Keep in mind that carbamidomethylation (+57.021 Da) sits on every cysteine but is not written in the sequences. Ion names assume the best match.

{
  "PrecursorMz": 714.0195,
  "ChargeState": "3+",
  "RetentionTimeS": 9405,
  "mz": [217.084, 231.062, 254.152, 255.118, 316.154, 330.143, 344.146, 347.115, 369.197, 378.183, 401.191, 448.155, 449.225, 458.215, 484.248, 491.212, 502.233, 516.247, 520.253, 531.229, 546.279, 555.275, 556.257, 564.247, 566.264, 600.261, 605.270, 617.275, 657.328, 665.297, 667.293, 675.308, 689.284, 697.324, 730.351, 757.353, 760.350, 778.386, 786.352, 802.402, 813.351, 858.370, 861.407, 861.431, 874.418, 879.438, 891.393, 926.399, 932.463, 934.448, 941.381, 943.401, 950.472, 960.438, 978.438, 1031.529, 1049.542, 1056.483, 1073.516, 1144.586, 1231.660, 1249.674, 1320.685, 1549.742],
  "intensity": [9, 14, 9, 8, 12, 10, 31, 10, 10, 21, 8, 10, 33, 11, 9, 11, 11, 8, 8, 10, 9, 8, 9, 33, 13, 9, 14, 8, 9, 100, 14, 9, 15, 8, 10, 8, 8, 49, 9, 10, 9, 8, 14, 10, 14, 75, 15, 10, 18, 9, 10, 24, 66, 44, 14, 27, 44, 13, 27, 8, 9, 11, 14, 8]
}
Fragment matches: y6 665.297, y8 879.438, y9 950.472, y7 778.386, y10 1049.542, y4 449.225, y5 564.247, b3 344.146, y10-H2O 1031.529, b10-H2O 1073.516, y3 378.183, y9-H2O 932.463, b8 891.393, b6-NH3 689.284, b9 978.438, b2 231.062, b5 605.270, y8-H2O 861.407, y13 1320.685, a3 316.154, y12 1249.674, b4 491.212, int. TDAC 448.155, int. NTN 330.143, y12-H2O 1231.660, int. TD 217.084, y11-H2O 1144.586
Match: DDLFNTNASIVATLTDACAK
How sure: near certain
Mods: only the fixed ones | Formula: C90H146N24O34S | Theoretical neutral mass: 2139.0154 Da | Matched intensity: 64% | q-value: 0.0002 | Species: Xenopus laevis | Residues the ladder does not order: T6-N7, C18-K20

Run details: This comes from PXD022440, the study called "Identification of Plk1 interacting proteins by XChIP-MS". Species of origin: Xenopus laevis. Conditions of this sample: material: chromatin immunoprecipitate from sperm nuclei replicated in egg extract; extract: formaldehyde cross-linked chromatin immunoprecipitation, in-gel tryptic digest. The digesting enzyme was trypsin. Instrument for these spectra: TripleTOF 4600.